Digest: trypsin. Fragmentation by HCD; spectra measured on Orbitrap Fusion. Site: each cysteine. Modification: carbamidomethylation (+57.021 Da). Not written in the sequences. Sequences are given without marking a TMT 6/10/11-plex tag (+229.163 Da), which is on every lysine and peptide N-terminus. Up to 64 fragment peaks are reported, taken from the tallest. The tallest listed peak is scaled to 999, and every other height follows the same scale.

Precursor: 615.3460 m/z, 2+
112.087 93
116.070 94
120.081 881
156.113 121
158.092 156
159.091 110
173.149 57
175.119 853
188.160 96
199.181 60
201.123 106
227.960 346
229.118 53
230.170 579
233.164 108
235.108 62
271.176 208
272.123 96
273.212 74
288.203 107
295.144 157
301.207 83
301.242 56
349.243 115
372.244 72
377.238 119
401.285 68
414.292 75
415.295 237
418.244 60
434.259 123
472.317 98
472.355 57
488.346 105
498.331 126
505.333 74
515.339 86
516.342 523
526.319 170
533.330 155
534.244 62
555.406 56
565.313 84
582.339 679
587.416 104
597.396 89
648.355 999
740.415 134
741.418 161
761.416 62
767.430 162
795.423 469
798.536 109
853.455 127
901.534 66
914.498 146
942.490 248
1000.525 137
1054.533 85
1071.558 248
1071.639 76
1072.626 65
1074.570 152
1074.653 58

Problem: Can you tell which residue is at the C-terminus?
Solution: Arginine, R.

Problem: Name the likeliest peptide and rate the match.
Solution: FGVDFFIR (99%)

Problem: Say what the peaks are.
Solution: 175.119 y1; 288.203 y2; 582.339 y4; 853.455 y7; 377.238 b1; 434.259 b2; 533.330 b3; 648.355 b4; 795.423 b5; 942.490 b6; 158.092 y1-17; 271.176 y2-17; 418.244 y3-17; 565.313 y4-17; 349.243 a1; 505.333 a3; 767.430 a5; 914.498 a6; 272.123 int GVD; 295.144 int FF; 112.087 immonium R-17; 120.081 immonium F; 230.170 whole tag

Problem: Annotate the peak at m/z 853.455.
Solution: The ion observed at m/z 853.455 is y7. It represents the last 7 residues (GVDFFIR), charge 1+.

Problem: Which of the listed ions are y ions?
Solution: y1, y2, y4 and y7.

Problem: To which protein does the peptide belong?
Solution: Serine protease K12H4.7 (Dmel\CG9953, Q9VS02), residues 394 to 401 (shared; other genes: 1).